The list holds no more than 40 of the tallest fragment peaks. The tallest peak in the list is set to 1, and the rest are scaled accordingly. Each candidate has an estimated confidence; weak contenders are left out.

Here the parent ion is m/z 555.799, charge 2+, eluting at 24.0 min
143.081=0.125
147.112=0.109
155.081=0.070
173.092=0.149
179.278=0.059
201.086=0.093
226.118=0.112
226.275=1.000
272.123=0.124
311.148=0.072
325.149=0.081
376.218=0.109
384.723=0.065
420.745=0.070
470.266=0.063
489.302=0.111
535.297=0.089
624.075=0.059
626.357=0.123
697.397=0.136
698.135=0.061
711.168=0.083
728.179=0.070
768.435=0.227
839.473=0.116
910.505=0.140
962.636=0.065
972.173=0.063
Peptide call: EAAAAAHLAASK, secure
Formula: C47H79N15O16 | Theoretical neutral mass: 1109.5829 Da | Explained intensity: 47% | Source protein: Uncharacterized protein (CHLRE_06g271950v5, A0A2K3DNG6) | Neutral mass: 1109.583 Da | Order not shown by the fragments: E1-A2, A9-S11
Interpreted peaks: int(AA) 143.081 | y1 147.112 | a2 173.092 | b2 201.086 | b3 272.123 | b4-H2O 325.149 | y4 376.218 | y8^2 384.723 | y5 489.302 | y6 626.357 | y7 697.397 | y8 768.435 | y9 839.473 | y10 910.505

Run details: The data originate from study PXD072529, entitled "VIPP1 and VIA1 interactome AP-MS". Organisms in this study: Synechocystis sp. PCC 6803 and Chlamydomonas reinhardtii. The sample: extract: co-immunoprecipitation eluate, in-gel trypsin digest. Peptides were generated by digestion with trypsin. Which fragmentation method? HCD.